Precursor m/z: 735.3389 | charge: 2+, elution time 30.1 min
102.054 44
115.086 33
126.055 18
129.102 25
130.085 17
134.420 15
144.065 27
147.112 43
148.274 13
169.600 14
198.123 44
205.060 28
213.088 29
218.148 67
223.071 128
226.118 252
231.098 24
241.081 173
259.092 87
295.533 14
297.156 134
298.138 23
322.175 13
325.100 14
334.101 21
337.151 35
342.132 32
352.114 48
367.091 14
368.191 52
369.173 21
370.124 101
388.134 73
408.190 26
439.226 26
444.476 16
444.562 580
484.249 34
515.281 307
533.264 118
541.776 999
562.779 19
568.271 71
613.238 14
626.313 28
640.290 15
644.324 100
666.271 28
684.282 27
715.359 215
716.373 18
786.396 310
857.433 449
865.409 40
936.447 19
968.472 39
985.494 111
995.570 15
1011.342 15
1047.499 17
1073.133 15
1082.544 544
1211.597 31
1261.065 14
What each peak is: y1 +K 147.112; y2 +A 218.148; y5 +PAE 515.281; y6 +E 644.324; y7 +A 715.359; y8 +A 786.396; y9 +A 857.433; y10 +Q 985.494; y11 +P 1082.544; y11^2 541.776; y12 +E 1211.597; b2 +[Acetyl]-ES 259.092; b3 +E 388.134; b6 +PQA 684.282; y1-18 129.102; y1-17 130.085; y6-18 626.313; y10-17 968.472; y10-18^2 484.249; y11-17^2 533.264; b2-18 241.081; b3-18 370.124; b6-18 666.271; a1 144.065; a2 231.098; int(PQ-28) 198.123; int(PQ) 226.118; int(PQA) 297.156; int(AEP) 298.138; int(PQAA) 368.191; int(AAEP) 369.173; int(PQAAA) 439.226; int(PQAAAE) 568.271; imm. E 102.054
ID: [Acetyl]-ESEPQAAAEPAEAK
P(correct): 99%
PTMs: acetylation on the N-terminus | Bond coverage: 10 of 13 | Protein match: Brain acid soluble protein 1 (BASP1, P80723) | Location: 39-52 | Taxon: Homo sapiens | Order not shown by the fragments: E1-S2, P10-E12

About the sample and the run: The sample was prepared from Homo sapiens. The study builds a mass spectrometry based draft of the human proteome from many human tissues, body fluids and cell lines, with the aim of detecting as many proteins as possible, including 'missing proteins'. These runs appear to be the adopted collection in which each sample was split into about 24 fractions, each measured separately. enzyme=trypsin. The fragmentation method was HCD.